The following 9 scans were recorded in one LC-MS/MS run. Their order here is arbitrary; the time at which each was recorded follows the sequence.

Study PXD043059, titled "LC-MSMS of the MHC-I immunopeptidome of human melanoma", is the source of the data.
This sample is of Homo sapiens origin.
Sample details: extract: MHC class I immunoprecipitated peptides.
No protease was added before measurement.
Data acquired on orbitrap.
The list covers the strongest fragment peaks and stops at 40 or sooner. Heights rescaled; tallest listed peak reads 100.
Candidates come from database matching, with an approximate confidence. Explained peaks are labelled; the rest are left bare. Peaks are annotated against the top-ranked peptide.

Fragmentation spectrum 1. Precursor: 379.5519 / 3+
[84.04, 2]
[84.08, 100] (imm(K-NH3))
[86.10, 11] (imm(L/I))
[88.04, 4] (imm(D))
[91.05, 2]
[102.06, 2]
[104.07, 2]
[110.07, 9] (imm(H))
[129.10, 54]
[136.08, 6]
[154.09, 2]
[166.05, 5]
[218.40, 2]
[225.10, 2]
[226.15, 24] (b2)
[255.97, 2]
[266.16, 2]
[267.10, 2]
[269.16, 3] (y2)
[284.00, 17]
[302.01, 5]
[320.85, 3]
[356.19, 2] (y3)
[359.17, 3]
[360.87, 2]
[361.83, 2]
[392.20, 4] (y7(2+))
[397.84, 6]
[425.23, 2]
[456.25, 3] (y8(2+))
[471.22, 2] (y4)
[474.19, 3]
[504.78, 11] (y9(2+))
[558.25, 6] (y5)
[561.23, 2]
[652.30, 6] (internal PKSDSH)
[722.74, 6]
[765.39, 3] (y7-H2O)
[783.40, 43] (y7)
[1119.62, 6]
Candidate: KPKPKSDSHL
Conf.: 99%
tR = 11.5 min

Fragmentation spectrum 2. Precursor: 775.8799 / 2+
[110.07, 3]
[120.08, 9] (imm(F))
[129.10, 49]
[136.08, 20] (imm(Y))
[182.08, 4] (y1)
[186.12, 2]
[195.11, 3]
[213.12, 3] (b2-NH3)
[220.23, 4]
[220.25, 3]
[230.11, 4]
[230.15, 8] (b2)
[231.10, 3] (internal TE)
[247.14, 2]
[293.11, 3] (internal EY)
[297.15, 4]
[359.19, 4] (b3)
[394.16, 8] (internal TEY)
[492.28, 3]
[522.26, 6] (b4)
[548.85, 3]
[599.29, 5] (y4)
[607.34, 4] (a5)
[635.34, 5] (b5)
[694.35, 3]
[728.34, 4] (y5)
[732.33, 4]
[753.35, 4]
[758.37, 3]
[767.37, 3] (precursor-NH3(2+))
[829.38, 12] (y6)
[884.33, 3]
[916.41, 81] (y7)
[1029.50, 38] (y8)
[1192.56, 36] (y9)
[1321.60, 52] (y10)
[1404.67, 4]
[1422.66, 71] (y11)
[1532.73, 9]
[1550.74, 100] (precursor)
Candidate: KTEYISTEFNRY
Conf.: 99%
tR = 59.7 min

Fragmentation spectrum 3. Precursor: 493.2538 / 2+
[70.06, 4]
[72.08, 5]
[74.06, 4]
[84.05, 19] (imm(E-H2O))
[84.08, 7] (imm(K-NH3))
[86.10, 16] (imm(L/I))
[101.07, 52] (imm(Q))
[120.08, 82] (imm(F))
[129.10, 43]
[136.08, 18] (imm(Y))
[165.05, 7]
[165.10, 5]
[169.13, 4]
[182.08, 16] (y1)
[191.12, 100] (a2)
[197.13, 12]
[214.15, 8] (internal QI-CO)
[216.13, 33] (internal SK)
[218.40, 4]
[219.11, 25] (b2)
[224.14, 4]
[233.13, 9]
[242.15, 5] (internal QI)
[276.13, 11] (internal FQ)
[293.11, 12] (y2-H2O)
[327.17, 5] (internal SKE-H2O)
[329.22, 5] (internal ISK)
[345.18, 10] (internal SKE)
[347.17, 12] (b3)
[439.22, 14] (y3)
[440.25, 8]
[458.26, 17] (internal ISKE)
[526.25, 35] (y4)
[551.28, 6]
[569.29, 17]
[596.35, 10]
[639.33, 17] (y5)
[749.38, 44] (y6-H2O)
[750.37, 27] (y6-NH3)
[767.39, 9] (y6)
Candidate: AFQISKEY
Conf.: 99%
tR = 57.9 min

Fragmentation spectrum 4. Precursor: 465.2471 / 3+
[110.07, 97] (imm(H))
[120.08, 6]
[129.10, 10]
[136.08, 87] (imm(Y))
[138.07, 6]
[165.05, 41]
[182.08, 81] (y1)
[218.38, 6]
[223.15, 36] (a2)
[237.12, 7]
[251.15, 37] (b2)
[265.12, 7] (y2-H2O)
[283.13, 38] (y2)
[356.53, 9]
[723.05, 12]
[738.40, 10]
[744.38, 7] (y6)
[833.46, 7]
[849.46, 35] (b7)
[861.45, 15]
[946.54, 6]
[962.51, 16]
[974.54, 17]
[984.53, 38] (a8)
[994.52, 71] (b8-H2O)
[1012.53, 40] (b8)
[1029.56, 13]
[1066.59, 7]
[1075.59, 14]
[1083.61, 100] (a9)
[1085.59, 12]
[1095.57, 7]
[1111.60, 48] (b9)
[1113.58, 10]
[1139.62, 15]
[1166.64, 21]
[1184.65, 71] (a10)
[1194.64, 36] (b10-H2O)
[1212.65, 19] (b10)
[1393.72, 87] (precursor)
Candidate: HLNERAKYVTY
Conf.: 99%
tR = 38.5 min

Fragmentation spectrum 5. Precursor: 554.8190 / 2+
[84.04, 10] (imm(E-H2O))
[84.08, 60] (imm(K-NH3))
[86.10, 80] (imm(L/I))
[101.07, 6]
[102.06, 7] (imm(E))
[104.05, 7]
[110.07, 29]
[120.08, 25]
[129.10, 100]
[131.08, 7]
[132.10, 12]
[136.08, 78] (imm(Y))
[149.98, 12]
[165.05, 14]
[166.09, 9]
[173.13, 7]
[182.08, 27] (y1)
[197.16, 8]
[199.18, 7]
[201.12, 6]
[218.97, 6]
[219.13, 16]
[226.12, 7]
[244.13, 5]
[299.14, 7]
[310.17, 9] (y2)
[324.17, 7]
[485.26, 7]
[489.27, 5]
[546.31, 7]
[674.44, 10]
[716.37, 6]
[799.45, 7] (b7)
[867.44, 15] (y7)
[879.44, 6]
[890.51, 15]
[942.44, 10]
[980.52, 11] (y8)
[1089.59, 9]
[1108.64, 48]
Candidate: KLIELSDKY
Conf.: 99%
tR = 58.6 min

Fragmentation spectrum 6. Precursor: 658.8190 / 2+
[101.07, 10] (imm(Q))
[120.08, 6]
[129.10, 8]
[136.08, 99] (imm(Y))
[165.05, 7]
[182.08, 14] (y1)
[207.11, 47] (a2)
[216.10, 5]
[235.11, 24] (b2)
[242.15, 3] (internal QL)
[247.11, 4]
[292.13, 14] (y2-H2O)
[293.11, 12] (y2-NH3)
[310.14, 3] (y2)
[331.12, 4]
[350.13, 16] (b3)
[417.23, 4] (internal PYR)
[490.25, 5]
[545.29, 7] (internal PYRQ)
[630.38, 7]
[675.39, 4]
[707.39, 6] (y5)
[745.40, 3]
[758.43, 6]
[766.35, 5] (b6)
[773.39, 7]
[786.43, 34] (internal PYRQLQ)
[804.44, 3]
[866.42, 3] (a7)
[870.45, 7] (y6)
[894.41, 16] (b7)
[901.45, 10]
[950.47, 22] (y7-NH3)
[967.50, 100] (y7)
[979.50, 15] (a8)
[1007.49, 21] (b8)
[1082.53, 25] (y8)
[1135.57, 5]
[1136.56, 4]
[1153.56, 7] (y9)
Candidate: YADPYRQLQY
Conf.: 99%
tR = 63.9 min

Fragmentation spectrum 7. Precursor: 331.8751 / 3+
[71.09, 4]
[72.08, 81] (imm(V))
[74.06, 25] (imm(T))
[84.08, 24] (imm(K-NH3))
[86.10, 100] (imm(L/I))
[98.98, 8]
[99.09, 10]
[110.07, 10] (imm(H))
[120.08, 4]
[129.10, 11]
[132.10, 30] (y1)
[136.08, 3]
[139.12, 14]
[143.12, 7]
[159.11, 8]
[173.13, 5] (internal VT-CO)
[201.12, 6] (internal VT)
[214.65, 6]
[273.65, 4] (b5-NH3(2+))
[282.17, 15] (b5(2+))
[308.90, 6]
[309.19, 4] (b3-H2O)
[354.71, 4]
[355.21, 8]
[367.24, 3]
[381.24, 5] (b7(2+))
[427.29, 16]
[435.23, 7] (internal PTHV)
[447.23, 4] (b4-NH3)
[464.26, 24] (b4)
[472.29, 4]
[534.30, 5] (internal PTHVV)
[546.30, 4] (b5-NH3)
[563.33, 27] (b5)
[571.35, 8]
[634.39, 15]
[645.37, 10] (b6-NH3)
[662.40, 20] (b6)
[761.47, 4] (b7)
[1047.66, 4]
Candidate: KPTHVVVTL
Conf.: 99%
tR = 52.6 min

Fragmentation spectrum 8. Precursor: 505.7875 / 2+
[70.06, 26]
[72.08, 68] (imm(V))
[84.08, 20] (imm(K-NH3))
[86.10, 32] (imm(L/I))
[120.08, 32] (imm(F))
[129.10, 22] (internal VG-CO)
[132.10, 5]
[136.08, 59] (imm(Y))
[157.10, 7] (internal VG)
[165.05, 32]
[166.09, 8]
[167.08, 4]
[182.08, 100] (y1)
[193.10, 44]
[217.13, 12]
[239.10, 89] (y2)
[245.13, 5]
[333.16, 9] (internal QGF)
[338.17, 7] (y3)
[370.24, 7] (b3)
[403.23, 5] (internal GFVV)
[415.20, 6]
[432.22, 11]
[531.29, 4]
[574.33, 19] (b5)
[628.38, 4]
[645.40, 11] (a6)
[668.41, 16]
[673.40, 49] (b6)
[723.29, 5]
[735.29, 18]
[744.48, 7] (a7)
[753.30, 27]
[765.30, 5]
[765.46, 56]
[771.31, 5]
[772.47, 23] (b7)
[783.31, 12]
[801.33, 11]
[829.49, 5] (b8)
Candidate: KLQGFVVGY
Conf.: 99%
tR = 75.6 min

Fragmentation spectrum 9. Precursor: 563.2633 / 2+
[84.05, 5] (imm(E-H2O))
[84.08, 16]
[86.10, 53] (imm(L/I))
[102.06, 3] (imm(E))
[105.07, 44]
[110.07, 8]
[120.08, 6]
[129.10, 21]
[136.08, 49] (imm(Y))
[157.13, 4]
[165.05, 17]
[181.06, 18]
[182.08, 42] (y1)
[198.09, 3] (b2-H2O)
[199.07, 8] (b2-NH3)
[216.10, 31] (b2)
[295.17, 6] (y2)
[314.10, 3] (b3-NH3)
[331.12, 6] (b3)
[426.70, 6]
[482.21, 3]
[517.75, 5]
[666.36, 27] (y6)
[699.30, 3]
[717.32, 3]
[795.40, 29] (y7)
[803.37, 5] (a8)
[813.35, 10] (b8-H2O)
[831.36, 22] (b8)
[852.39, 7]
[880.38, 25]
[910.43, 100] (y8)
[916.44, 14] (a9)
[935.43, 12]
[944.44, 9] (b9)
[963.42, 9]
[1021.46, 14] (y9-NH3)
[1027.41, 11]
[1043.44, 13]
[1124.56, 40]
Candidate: SQDEGRGTLY
Conf.: 99%
tR = 40.2 min